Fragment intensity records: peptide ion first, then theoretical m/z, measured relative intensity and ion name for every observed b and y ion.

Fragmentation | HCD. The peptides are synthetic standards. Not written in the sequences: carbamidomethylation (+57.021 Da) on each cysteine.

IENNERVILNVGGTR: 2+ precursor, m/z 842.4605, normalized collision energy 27
- 175.119 / 14 y1
- 390.210 / 4 y4
- 542.833 / 32 y10^2
- 598.325 / 4 b10^2
- 600.262 / 4 b5
- 603.321 / 7 y6
- 664.376 / 5 y12^2
- 716.405 / 10 y7
- 721.397 / 100 y13^2
- 756.363 / 6 b6
- 829.489 / 11 y8
- 855.432 / 5 b7
- 928.557 / 10 y9
- 968.516 / 7 b8
- 1081.600 / 8 b9
- 1195.643 / 6 b10
- 1294.711 / 8 b11
- 1509.802 / 7 b14

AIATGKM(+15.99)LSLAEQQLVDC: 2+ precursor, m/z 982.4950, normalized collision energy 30
- 179.048 / 44 y1
- 185.128 / 29 b2
- 256.166 / 17 b3
- 294.075 / 100 y2
- 357.213 / 9 b4
- 393.144 / 26 y3
- 501.786 / 9 b10^2
- 506.228 / 18 y4
- 542.330 / 9 b6
- 601.826 / 17 b12^2
- 634.286 / 7 y5
- 665.855 / 20 b13^2
- 689.365 / 18 b7
- 729.885 / 49 b14^2
- 786.427 / 26 b15^2
- 802.449 / 27 b8
- 889.481 / 29 b9
- 1002.565 / 40 b10
- 1073.602 / 36 b11
- 1202.645 / 30 b12
- 1330.703 / 9 b13
- 1458.762 / 9 b14

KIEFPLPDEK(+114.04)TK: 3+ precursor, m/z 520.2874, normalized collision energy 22
- 248.160 / 1 y2
- 308.179 / 36 b5^2
- 364.721 / 6 b6^2
- 371.229 / 1 b3
- 416.214 / 100 y6^2
- 490.298 / 2 y3
- 518.297 / 43 b4
- 521.282 / 2 y8^2
- 594.817 / 2 y9^2
- 615.350 / 24 b5
- 619.341 / 4 y4
- 715.880 / 1 y11^2
- 728.434 / 45 b6
- 734.368 / 9 y5
- 831.421 / 90 y6

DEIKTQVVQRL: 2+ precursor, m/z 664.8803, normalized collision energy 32
- 245.077 / 4 b2
- 288.203 / 10 y2
- 358.161 / 13 b3
- 416.262 / 15 y3
- 486.303 / 29 y8^2
- 515.330 / 34 y4
- 587.304 / 12 b5
- 599.333 / 13 b10^2
- 614.398 / 33 y5
- 715.362 / 5 b6
- 742.457 / 47 y6
- 814.430 / 6 b7
- 843.505 / 100 y7
- 913.499 / 3 b8
- 971.600 / 14 y8

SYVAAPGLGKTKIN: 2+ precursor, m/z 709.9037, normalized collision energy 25
- 133.061 / 3 y1
- 246.145 / 7 y2
- 251.103 / 27 b2
- 350.171 / 30 b3
- 374.240 / 2 y3
- 421.208 / 37 b4
- 464.285 / 22 y9^2
- 492.245 / 36 b5
- 499.803 / 12 y10^2
- 535.322 / 18 y11^2
- 584.856 / 20 y12^2
- 587.335 / 5 b12^2
- 589.298 / 1 b6
- 603.382 / 1 y5
- 643.877 / 29 b13^2
- 660.404 / 9 y6
- 666.388 / 2 y13^2
- 759.404 / 3 b8
- 773.488 / 1 y7
- 830.509 / 4 y8
- 927.562 / 100 y9
- 998.599 / 14 y10
- 1045.568 / 1 b11
- 1069.636 / 14 y11
- 1168.705 / 3 y12
- 1173.663 / 4 b12

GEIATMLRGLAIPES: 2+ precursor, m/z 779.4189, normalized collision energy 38
- 106.050 / 2 y1
- 187.071 / 8 b2
- 235.092 / 10 y2
- 300.155 / 8 b3
- 332.145 / 100 y3
- 371.193 / 2 b4
- 445.229 / 4 y4
- 472.240 / 2 b5
- 603.281 / 2 b6
- 842.473 / 2 y8
- 872.466 / 7 b8
- 929.487 / 5 b9
- 955.557 / 4 y9
- 1042.571 / 8 b10
- 1086.598 / 14 y10
- 1113.609 / 53 b11
- 1187.645 / 6 y11
- 1226.693 / 28 b12
- 1258.682 / 6 y12

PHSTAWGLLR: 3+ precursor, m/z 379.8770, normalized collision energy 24
- 175.119 / 7 y1
- 201.147 / 3 y3^2
- 229.658 / 2 y4^2
- 235.119 / 13 b2
- 288.203 / 25 y2
- 322.151 / 3 b3
- 322.698 / 4 y5^2
- 340.661 / 5 b6^2
- 369.172 / 2 b7^2
- 401.287 / 14 y3
- 423.199 / 7 b4
- 458.309 / 100 y4
- 494.236 / 33 b5
- 644.388 / 16 y5
- 680.315 / 2 b6
- 737.337 / 5 b7

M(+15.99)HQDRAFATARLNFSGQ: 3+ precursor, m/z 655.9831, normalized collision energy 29
- 147.076 / 100 y1
- 204.098 / 36 y2
- 285.102 / 16 b2
- 291.130 / 10 y3
- 342.648 / 6 b5^2
- 378.166 / 6 b6^2
- 411.217 / 8 y7^2
- 413.160 / 3 b3
- 438.198 / 6 y4
- 451.701 / 17 b7^2
- 487.219 / 8 b8^2
- 528.187 / 3 b4
- 537.743 / 5 b9^2
- 606.312 / 3 y11^2
- 651.312 / 10 b11^2
- 707.854 / 5 b12^2
- 719.881 / 10 y13^2
- 764.875 / 16 b13^2
- 777.395 / 16 y14^2
- 821.426 / 6 y7
- 838.410 / 21 b14^2
- 841.424 / 54 y15^2
- 881.926 / 36 b15^2
- 892.464 / 10 y8
- 909.953 / 19 y16^2
- 910.436 / 70 b16^2
- 993.511 / 13 y9
- 1064.548 / 10 y10

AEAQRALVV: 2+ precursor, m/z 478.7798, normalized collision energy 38
- 118.086 / 34 y1
- 201.087 / 52 b2
- 217.155 / 24 y2
- 272.124 / 4 b3
- 278.646 / 12 b5^2
- 314.164 / 6 b6^2
- 400.183 / 2 b4
- 556.284 / 47 b5
- 557.377 / 12 y5
- 627.321 / 73 b6
- 685.436 / 18 y6
- 740.405 / 95 b7
- 756.473 / 100 y7
- 839.473 / 15 b8
- 885.515 / 8 y8